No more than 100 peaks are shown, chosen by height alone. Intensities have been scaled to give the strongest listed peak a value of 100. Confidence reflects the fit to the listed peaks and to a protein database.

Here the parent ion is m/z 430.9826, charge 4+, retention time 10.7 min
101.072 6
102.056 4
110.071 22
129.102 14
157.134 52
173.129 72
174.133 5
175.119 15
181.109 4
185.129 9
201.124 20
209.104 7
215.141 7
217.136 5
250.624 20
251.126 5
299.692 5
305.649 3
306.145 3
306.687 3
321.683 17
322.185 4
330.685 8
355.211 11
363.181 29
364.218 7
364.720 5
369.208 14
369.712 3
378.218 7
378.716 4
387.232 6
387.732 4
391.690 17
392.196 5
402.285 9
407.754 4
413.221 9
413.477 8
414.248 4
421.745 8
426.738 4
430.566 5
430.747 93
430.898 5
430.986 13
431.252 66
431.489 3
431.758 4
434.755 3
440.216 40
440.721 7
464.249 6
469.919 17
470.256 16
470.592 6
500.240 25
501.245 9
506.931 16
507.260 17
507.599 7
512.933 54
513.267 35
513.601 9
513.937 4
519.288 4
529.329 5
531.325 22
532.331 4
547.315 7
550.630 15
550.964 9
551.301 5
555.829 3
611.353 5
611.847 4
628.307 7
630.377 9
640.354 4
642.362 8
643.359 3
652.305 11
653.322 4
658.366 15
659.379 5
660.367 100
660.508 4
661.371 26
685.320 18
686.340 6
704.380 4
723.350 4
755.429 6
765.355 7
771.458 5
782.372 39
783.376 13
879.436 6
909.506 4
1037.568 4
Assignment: ALEKRPFPPGQHGMR [secure, 99%]
Modified residues: none
Molecular formula: C76H121N25O19S
Mass error: +1.3 ppm
Explained intensity: 43%
Backbone bonds with an ion: 11 of 14
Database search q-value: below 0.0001
Protein match: Small ribosomal subunit protein uS4 (rpsD, B2UNG3)
Location: 25-39
Organism: Akkermansia muciniphila
Residues the ladder does not order: K4-R5, P6-F7, G13-M14
Annotated peaks: 175.119 -> y1, 363.181 -> y3, 500.240 -> y4, 250.624 -> y4++, 628.307 -> y5, 685.320 -> y6, 782.372 -> y7, 391.690 -> y7++, 879.436 -> y8, 440.216 -> y8++, 704.380 -> y12++, 469.919 -> y12+++, 512.933 -> y13+++, 550.630 -> y14+++, 413.221 -> y14++++, 185.129 -> b2, 299.692 -> b5++, 421.745 -> b7++, 547.315 -> b10++, 765.355 -> y7-NH3, 157.134 -> a2, 430.986 -> precursor++++, 414.248 -> int(EKR), 101.072 -> imm Q, 102.056 -> imm E, 110.071 -> imm H, 251.126 -> y4++ isotope, 392.196 -> y7++ isotope, 440.721 -> y8++ isotope, 470.256 -> y12+++ isotope, 470.592 -> y12+++ 2nd isotope, 501.245 -> y4 isotope, 513.267 -> y13+++ isotope, 513.601 -> y13+++ 2nd isotope, 513.937 -> y13+++ 3rd isotope, 550.964 -> y14+++ isotope, 551.301 -> y14+++ 2nd isotope, 783.376 -> y7 isotope

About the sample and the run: Sample species: Akkermansia muciniphila ATCC BAA-835. Sample details: strain: MucT (ATCC BAA-835); material: cells; medium: basal medium; treatment: vehicle control; time: 12 h. Protein cleavage by trypsin. Instrument: Orbitrap Exploris 480 (fragmentation by HCD).